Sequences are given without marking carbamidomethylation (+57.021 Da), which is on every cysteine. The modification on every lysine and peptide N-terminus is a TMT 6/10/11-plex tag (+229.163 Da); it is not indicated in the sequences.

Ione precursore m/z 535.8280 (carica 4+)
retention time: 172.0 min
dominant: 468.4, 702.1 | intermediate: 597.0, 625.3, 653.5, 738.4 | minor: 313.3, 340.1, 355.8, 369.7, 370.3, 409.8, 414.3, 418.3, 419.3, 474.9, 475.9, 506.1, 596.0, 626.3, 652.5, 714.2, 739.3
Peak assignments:
419.3  y5++
475.9  y6++
597.0  y8++
653.5  y9++
702.1  y10++
468.4  y10+++
506.1  y11+++
625.3  b4
738.4  b5
418.3  b6++
626.3  b4 M+1
739.3  b5 M+1
Top hit: PSPNIPIELIPHINK
Confidence in the match: 0.99
Alternatives: n/a
PTMs: only the fixed ones; Calculated mass: 2139.2822 Da; Error: +0.3 ppm; Share of listed intensity explained: 92%; Bonds covered: 6 of 14; Protein's organism: Homo sapiens; Observed mass: 2139.283 Da

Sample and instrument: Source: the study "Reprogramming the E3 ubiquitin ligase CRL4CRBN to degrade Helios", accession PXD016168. organism=Homo sapiens. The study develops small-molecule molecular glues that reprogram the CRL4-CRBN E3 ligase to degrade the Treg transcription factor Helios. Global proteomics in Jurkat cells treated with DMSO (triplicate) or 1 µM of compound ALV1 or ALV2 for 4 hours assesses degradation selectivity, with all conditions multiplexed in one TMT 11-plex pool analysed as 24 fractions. Experimental condition: run type: fraction series; strain: Jurkat; material: cells; health: T-cell acute lymphoblastic leukemia cell line; time: 4 hours; tmt channels: vehicle (DMSO) x3, ALV1 1 µM, ALV2 1 µM; fraction: 1. Proteins were cut into peptides with trypsin. Fragmentation: CID; instrument: Orbitrap Fusion Lumos. MS2 resolution: low (0.5 m/z tolerance).